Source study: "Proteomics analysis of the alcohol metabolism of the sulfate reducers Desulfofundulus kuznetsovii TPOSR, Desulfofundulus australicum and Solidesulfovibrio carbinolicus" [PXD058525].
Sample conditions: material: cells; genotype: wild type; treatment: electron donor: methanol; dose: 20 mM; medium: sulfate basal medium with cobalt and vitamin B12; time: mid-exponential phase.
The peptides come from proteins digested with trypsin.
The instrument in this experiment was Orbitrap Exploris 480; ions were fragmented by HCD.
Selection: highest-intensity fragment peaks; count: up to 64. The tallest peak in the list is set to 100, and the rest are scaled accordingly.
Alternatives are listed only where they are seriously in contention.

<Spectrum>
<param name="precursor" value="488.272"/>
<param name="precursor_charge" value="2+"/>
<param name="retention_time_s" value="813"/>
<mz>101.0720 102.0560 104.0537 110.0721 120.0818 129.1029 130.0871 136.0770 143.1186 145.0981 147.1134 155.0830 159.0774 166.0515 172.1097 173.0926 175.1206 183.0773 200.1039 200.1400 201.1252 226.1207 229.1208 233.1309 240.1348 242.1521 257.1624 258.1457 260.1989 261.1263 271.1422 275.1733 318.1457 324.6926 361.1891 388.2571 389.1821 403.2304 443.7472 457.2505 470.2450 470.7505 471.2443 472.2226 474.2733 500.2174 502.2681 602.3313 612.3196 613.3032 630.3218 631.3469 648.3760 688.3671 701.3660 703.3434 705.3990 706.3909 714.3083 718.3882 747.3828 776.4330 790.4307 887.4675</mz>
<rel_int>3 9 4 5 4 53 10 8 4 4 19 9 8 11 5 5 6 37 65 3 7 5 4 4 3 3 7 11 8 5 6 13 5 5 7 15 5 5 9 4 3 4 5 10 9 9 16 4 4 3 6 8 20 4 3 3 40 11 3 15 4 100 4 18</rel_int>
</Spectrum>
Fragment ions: 147.1134 -> y1 | 275.1733 -> y2 | 388.2571 -> y3 | 648.3760 -> y5 | 324.6926 -> y5^2+ | 705.3990 -> y6 | 776.4330 -> y7 | 200.1039 -> b2 | 271.1422 -> b3 | 701.3660 -> b7 | 129.1029 -> y1-H2O | 130.0871 -> y1-NH3 | 257.1624 -> y2-H2O | 258.1457 -> y2-NH3 | 631.3469 -> y5-NH3 | 688.3671 -> y6-NH3 | 887.4675 -> y8-NH3 | 183.0773 -> b2-NH3 | 172.1097 -> a2 | 155.0830 -> internal-GP | 226.1207 -> internal-AGP | 233.1309 -> internal-PY-CO | 242.1521 -> internal-LQ | 261.1263 -> internal-PY | 318.1457 -> internal-GPY | 389.1821 -> internal-AGPY | 502.2681 -> internal-PYLQ | 101.0720 -> Q immonium | 136.0770 -> Y immonium
ID: AQAGPYLQK - 0.99
Mods: none; Elemental formula: C44H70N12O13; Calculated monoisotopic mass: 974.5185 Da; Explained intensity: 71%; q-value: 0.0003; Observed mass: 974.529 Da